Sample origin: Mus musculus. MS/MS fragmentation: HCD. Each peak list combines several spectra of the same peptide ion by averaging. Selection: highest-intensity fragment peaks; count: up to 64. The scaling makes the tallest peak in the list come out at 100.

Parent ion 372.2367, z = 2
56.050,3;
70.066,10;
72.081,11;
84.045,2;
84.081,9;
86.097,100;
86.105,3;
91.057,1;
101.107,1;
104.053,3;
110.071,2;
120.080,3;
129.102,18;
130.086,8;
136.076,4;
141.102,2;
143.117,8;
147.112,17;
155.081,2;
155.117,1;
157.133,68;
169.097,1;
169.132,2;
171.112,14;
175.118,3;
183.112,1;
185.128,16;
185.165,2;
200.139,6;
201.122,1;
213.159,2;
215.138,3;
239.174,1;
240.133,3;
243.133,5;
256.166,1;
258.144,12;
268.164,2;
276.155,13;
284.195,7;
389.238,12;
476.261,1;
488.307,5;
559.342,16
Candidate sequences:
1. ALAVIEK	0.50
2. ALAVLEK	0.50
Identified fragments under the best match:
m/z 72.081: imm V
m/z 84.045: imm E-H2O
m/z 84.081: imm K-NH3
m/z 86.097: imm L/I
m/z 101.107: imm K
m/z 129.102: y1-H2O
m/z 130.086: y1-NH3
m/z 143.117: int. AV-CO
m/z 147.112: y1
m/z 157.133: a2
m/z 171.112: int. AV
m/z 185.128: b2
m/z 185.165: int. VI-CO
m/z 213.159: int. VI
m/z 215.138: int. IE-CO
m/z 243.133: int. IE
m/z 256.166: b3
m/z 258.144: y2-H2O
m/z 276.155: y2
m/z 284.195: int. LAV
m/z 389.238: y3
m/z 488.307: y4
m/z 559.342: y5